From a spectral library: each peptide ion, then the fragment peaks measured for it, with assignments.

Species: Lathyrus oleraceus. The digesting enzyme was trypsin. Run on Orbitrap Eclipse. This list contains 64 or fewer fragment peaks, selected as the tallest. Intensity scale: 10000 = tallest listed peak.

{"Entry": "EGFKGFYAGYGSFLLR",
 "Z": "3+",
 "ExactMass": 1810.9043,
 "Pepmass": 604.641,
 "Mz": [110.071, 119.049, 120.081, 129.102, 130.086, 136.075, 147.113, 175.119, 177.103, 185.092, 187.144, 193.097, 199.180, 207.112, 215.139, 221.092, 233.165, 235.108, 271.176, 274.119, 288.203, 368.161, 369.685, 373.187, 384.259, 401.199, 401.288, 405.214, 473.286, 484.223, 501.246, 548.356, 572.353, 590.320, 592.968, 597.301, 619.289, 620.336, 624.315, 635.390, 648.316, 661.250, 666.327, 674.400, 675.393, 692.411, 765.395, 766.387, 771.388, 783.385, 794.381, 811.382, 829.393, 855.470, 882.410, 894.471, 900.431, 912.493, 921.425, 929.451, 939.438, 957.448, 983.530, 994.514],
 "intensity": [427, 533, 3169, 1103, 246, 9087, 253, 1692, 309, 274, 248, 1573, 618, 587, 254, 458, 253, 303, 255, 462, 1069, 297, 271, 367, 241, 284, 1415, 346, 302, 521, 473, 1936, 331, 303, 252, 427, 468, 628, 815, 2380, 1105, 388, 612, 649, 433, 10000, 587, 362, 374, 586, 240, 1293, 884, 1698, 374, 347, 294, 3723, 323, 269, 1034, 1697, 759, 338],
 "ion": ["", "", "imm F", "", "", "imm Y", "", "y1", "", "", "", "internal-GY-CO", "", "internal-YA-CO", "", "internal-GY", "", "internal-YA", "y2-NH3", "", "y2", "internal-GFY", "", "", "y3-NH3", "", "y3", "internal-GSFL", "", "", "b5-H2O", "y4", "", "", "", "", "", "", "", "y5", "b6-H2O", "", "b6", "y6-H2O", "", "y6", "", "", "", "", "", "b7-H2O", "b7", "y7", "b8-H2O", "", "b8", "y8", "", "a9", "b9-H2O", "b9", "y9", ""]}
ID confidence: 99%

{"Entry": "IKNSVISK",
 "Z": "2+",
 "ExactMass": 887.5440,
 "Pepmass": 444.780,
 "Mz": [84.044, 84.080, 86.096, 101.070, 102.054, 120.080, 129.101, 130.085, 131.081, 136.076, 147.112, 159.076, 175.119, 197.165, 198.123, 201.122, 202.082, 215.140, 216.134, 225.160, 234.145, 242.187, 249.090, 275.208, 283.139, 289.187, 301.151, 313.188, 347.229, 356.227, 356.712, 362.241, 377.185, 378.189, 379.723, 388.237, 394.200, 414.234, 417.241, 491.284, 496.262, 514.332, 517.306, 524.254, 526.258, 531.331, 533.329, 542.328, 559.296, 601.368, 602.368, 606.308, 629.353, 630.346, 632.340, 646.345, 647.371, 689.385, 693.344, 694.345, 713.400, 730.429, 760.399, 775.466],
 "intensity": [714, 3472, 3894, 425, 184, 815, 10000, 803, 850, 237, 1178, 237, 266, 177, 159, 202, 226, 162, 876, 167, 1348, 349, 165, 238, 377, 205, 1133, 224, 922, 228, 296, 220, 198, 211, 765, 1750, 231, 430, 179, 233, 178, 169, 202, 284, 316, 297, 562, 357, 212, 215, 487, 234, 287, 295, 203, 262, 3604, 282, 381, 397, 280, 194, 220, 1287],
 "ion": ["", "imm K-NH3", "imm L/I", "", "", "", "y1-H2O", "y1-NH3", "", "", "y1", "", "", "", "", "internal-IS", "internal-NS", "y4-NH3++", "y2-H2O", "b2-NH3", "y2", "b2", "", "", "internal-NSV-H2O", "", "internal-NSV", "", "y3", "b3", "", "", "", "", "y7-NH3++", "y7++", "", "internal-NSVI", "", "", "", "a5", "", "", "", "", "y5", "b5", "", "", "", "", "", "y6-NH3", "", "", "y6", "", "", "", "", "", "", "y7"]}
ID confidence: 95%